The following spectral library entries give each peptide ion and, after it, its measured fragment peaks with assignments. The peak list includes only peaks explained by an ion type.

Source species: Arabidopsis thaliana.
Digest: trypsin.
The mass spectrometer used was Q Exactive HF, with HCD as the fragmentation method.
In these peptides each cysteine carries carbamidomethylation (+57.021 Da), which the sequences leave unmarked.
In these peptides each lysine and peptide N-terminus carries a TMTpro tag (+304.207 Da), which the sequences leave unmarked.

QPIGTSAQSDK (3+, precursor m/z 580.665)
101.072 : 7 = Imm-Q; 159.077 : 7 = internal GT; 200.103 : 5 = internal AQ; 305.214 : 21 = tag ion; 382.217 : 5 = y4-H2O^2+;
405.278 : 7 = a1; 433.273 : 100 = b1; 451.320 : 43 = y1; 530.327 : 4 = b2; 566.347 : 18 = y2;
615.416 : 6 = a3; 643.410 : 22 = b3; 653.379 : 30 = y3; 700.431 : 12 = b4; 763.426 : 3 = y4-H2O;
764.411 : 9 = y4-NH3; 781.438 : 6 = y4; 783.471 : 3 = b5-H2O; 801.480 : 4 = b5; 852.476 : 2 = y5;
870.500 : 4 = b6-H2O; 888.510 : 3 = b6
Chance of being right: 99%